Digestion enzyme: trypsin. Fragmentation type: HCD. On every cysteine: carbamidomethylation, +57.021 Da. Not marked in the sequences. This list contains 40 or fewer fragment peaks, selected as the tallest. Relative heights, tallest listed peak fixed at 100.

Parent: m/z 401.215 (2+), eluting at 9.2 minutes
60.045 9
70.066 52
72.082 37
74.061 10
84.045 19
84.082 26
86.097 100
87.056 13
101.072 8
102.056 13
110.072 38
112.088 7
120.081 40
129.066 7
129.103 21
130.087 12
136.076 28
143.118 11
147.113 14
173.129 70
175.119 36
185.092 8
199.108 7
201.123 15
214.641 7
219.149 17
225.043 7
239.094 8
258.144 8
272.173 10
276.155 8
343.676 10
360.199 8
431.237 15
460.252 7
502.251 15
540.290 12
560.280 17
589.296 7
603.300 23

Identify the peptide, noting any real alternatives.
AGLEAGQR
Certainty: confident, 99%
Could also be: none

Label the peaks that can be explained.
immonium E-H2O = 84.045, immonium L/I = 86.097, a2 = 101.072, immonium E = 102.056, immonium R-NH3 = 112.088, b2 = 129.066, y1 = 175.119, y3 = 360.199, y4 = 431.237, y5 = 560.280

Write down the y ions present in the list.
y1, y3, y4 and y5.